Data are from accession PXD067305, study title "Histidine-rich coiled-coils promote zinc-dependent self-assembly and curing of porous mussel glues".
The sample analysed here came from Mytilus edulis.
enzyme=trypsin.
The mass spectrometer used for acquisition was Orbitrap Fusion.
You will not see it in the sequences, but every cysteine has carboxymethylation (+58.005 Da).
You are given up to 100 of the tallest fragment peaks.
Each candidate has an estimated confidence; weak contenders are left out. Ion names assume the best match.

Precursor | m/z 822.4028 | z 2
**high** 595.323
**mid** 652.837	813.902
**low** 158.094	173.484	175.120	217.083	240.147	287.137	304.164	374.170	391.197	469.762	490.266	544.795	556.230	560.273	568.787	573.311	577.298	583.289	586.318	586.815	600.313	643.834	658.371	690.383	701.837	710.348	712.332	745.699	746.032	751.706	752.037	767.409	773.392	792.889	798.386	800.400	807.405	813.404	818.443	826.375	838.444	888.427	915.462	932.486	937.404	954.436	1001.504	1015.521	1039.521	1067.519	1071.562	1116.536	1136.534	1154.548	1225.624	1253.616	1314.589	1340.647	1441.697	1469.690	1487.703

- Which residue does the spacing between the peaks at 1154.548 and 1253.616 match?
  For a gap of 99.068, the match is valine (V), with residue mass 99.068.

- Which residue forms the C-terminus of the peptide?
  Arginine, symbol R.

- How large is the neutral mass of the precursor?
  With 1.00728 as the proton mass, (m/z − 1.00728) × 2 = 1642.791 Da.

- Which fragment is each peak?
  y1 +R 175.120
y2 +E 304.164
y3 +S 391.197
y4 +V 490.266
y5 +S 577.298
y6 +L 690.383
y7 +Q 818.443
y8 +N 932.486
y9(2+) +R 544.795
y10(2+) +T 595.323
y11(2+) +D 652.837
y12(2+) +D 710.348
b5 556.230
b6 +R 712.332
b7 +N 826.375
b8 +Q 954.436
b9 +L 1067.519
b10 +S 1154.548
b11 +V 1253.616
b12 +S 1340.647
b13 +E 1469.690
y1-NH3 158.094
y2-NH3 287.137
y3-NH3 374.170
y5-NH3 560.273
y8-NH3 915.462
y9-NH3 1071.562
y10-H2O(2+) 586.318
y10-NH3(2+) 586.815
y11-H2O(2+) 643.834
y12-NH3(2+) 701.837
b8-NH3 937.404
b10-H2O 1136.534
a9 1039.521
a11 1225.624
a13 1441.697
precursor-H2O(2+) 813.404
precursor-NH3(2+) 813.902
internal DT 217.083

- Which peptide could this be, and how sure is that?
  * [-17.0265]-QLDDTRNQLSVSER - 0.99

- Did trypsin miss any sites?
  missed=1; after R6.